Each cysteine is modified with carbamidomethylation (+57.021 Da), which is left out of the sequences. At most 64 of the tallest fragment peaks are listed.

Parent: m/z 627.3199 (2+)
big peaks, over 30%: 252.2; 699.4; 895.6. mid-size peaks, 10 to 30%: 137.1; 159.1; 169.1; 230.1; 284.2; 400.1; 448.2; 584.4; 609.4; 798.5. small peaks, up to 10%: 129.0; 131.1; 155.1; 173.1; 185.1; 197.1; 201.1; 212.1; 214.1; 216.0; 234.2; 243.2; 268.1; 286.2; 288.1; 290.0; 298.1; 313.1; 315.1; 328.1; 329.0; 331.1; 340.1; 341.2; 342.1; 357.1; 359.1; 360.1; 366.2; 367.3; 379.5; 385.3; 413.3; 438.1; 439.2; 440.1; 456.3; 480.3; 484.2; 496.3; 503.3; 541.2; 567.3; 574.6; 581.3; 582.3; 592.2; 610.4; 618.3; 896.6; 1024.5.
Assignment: SAAEPVASTPASR[+10.0083]
ID confidence: 99%
Modifications: a heavy SILAC label on R13; Formula: C45[13C]6H86N12[15N]4O20; Theoretical neutral mass: 1252.6287 Da; Explained intensity: 49%; Neutral mass: 1252.625 Da; Order not fixed by the main ion series: S1-A2, A7-S8, P10-S12
Peak labels:
131.1 → a2
159.1 → b2
185.1 → y1
212.1 → b3-H2O
230.1 → b3
331.1 → a4
359.1 → b4
400.1 → y8²⁺
438.1 → b5-H2O
440.1 → y4
448.2 → y9²⁺
456.3 → b5
541.2 → y5
699.4 → y7
798.5 → y8
895.6 → y9
896.6 → y9 13C
1024.5 → y10

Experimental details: The origin of the sample is Homo sapiens. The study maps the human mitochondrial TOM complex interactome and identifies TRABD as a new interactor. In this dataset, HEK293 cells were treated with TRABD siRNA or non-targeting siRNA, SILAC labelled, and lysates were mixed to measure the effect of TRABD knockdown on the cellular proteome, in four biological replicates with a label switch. Protease: trypsin. Spectra from Orbitrap Ascend, fragmentation method HCD. The fragment scans are low resolution (about ±0.5 m/z).